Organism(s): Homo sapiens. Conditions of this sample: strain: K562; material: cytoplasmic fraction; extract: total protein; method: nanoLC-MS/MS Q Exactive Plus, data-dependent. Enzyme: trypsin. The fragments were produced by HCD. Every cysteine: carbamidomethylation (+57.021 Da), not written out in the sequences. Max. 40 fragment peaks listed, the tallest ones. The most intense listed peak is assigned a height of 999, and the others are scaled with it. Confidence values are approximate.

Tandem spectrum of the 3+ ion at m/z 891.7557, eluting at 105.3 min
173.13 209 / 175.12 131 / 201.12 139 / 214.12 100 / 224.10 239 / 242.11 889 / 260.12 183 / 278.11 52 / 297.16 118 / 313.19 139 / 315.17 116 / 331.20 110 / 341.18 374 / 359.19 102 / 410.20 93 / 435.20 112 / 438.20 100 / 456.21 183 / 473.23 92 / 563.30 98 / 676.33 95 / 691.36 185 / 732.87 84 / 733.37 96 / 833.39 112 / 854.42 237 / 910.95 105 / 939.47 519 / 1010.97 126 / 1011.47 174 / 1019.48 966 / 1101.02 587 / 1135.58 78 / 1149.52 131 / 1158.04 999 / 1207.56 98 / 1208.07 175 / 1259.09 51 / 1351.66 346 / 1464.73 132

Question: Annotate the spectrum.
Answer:
  1158.04 y19²⁺
  1019.48 y17²⁺
  242.11 b3-H2O
  1101.02 y18²⁺
  939.47 y16²⁺
  341.18 b4-H2O
  1351.66 y11
  854.42 y14²⁺
  173.13 int TV-CO
  691.36 y5
  456.21 b5-NH3
  260.12 b3
  1208.07 y20²⁺+i
  1011.47 y17-NH3²⁺+i
  201.12 int TV
  1464.73 y12
  1149.52 y19-NH3²⁺
  175.12 y1
  1010.97 y17-NH3²⁺
  297.16 int TVN-H2O
  315.17 int TVN
  435.20 y3
  331.20 a4
  910.95 y15²⁺
  359.19 b4
  214.12 int VN
  563.30 y4
  1207.56 y20²⁺
  733.37 y12²⁺+i
  676.33 y11²⁺
  473.23 b5
  732.87 y12²⁺
  1135.58 y9
  278.11 int NY

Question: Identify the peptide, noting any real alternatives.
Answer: ASTVNYCGLNEISEETTIQKMER
Estimated probability: 99%